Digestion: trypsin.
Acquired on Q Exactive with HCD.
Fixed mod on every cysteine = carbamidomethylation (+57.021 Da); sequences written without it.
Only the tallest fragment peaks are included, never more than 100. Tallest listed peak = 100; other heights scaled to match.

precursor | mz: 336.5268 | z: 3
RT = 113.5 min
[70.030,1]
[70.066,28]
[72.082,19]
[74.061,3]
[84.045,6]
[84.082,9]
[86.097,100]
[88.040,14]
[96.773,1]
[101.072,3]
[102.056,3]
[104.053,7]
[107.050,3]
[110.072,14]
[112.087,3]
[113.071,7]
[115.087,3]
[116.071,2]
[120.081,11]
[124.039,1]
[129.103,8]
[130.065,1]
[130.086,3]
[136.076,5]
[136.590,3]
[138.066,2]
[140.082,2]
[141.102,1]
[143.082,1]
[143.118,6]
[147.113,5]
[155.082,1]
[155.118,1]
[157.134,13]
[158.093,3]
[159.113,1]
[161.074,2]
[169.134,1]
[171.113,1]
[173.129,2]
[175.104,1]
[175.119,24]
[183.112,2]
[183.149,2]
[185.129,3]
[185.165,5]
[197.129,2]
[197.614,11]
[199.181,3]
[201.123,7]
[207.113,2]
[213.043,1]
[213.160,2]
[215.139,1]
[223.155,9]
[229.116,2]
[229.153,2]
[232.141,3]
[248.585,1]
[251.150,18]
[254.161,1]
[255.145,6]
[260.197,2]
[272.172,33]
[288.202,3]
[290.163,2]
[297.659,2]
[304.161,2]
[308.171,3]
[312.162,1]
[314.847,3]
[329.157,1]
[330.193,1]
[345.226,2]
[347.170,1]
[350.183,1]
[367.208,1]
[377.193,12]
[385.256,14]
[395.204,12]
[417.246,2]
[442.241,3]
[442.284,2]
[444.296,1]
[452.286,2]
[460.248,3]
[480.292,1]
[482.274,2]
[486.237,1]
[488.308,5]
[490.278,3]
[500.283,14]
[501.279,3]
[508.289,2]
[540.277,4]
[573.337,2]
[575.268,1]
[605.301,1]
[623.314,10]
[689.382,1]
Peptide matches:
1. HLGSLDLPR, probability 0.99
Precursor neutral mass: 1006.559 Da
Marked peaks:
| m/z | ion |
|---|---|
| 70.07 | immonium P |
| 86.10 | immonium L/I |
| 88.04 | immonium D |
| 110.07 | immonium H |
| 112.09 | immonium R-NH3 |
| 136.59 | y2++ |
| 143.12 | int. LG-CO |
| 158.09 | y1-NH3 |
| 171.11 | int. LG |
| 173.13 | int. SL-CO |
| 175.12 | y1 |
| 183.11 | int. SL-H2O |
| 201.12 | int. SL |
| 223.16 | a2 |
| 251.15 | b2 |
| 254.16 | y2-H2O |
| 255.15 | y2-NH3 |
| 272.17 | y2 |
| 290.16 | b3-H2O |
| 308.17 | b3 |
| 312.16 | b6++ |
| 367.21 | a4 |
| 377.19 | b4-H2O |
| 385.26 | y3 |
| 395.20 | b4 |
| 480.29 | a5 |
| 482.27 | y4-H2O |
| 490.28 | b5-H2O |
| 500.28 | y4 |
| 508.29 | b5 |
| 605.30 | b6-H2O |
| 623.31 | b6 |